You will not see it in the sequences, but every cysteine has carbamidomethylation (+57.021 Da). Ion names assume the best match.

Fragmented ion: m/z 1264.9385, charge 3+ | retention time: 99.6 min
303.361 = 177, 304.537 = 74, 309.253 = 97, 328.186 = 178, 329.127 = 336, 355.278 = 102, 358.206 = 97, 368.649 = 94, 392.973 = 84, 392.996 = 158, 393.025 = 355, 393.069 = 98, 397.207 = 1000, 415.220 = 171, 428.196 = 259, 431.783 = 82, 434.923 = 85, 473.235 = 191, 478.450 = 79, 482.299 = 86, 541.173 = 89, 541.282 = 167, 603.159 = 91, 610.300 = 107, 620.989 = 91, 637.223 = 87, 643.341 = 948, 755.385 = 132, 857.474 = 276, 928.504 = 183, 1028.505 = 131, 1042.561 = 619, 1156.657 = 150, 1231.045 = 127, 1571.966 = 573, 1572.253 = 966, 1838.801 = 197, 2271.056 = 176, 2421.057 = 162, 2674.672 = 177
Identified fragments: [(358.206, "y3 +NPK"), (473.235, "y4 +D"), (643.341, "y6 +GI"), (857.474, "y8 +TI"), (928.504, "y9 +A"), (1838.801, "y16"), (328.186, "b3 +DVL"), (415.220, "b4 +S"), (397.207, "b4-H2O"), (329.127, "internal PCA"), (428.196, "internal PCAV"), (541.282, "internal PCAVL")]
Potential peptides: {"DVLSIPCAVLMGANLATEVSQENYCEATIGIDNPK": "possible"}

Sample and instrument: Sample origin: Schistosoma mansoni. Experimental condition: material: esophageal fragment of adult worm; time: adult, 45 days after mouse infection. The protease used was trypsin. Measured on Q Exactive HF.